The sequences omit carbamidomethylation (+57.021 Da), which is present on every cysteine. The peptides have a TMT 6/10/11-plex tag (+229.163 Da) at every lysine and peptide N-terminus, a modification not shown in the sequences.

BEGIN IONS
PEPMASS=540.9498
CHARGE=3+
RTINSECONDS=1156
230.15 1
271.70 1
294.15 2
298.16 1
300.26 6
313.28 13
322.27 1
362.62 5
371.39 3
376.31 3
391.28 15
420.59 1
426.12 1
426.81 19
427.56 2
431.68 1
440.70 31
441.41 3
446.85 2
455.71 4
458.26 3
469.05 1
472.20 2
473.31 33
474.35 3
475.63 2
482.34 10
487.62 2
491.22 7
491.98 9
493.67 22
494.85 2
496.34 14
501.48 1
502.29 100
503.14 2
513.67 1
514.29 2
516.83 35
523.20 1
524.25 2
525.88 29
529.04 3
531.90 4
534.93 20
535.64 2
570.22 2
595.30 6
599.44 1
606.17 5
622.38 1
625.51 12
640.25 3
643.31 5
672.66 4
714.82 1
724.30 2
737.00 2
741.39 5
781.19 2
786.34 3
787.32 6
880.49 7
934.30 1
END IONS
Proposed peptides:
1. LDHEGVTS[Phospho]PK - very high, 99%
Mods: phosphorylation on S8; Elemental formula: C62[13C]8H116N15[15N]2O24P; Calculated mass: 1619.8326 Da; Precursor error: -3.1 ppm; Share of listed intensity explained: 36%; Cleavages seen: 7 of 9; Precursor neutral mass: 1619.828 Da; Order not fixed by the main ion series: L1-D2, E4-G5
Marked peaks:
| m/z | ion |
|---|---|
| 376.31 | y1+ |
| 391.28 | b5++ |
| 440.70 | b6++ |
| 458.26 | b2+ |
| 473.31 | y2+ |
| 474.35 | y2+ isotope |
| 482.34 | b7-H2O++ |
| 491.22 | b7++ |
| 525.88 | b8-H3PO4++ |
| 534.93 | precursor-H2O+++ |
| 595.30 | b3+ |
| 640.25 | y3+ |
| 643.31 | y4-H3PO4+ |
| 741.39 | y4+ |
| 880.49 | b6+ |

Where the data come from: The sample was sourced from Homo sapiens. Enzyme: trypsin. Fragmentation was carried out by CID, with Orbitrap Fusion Lumos as the instrument. Fragments were measured at unit resolution, so match them within 0.5 m/z.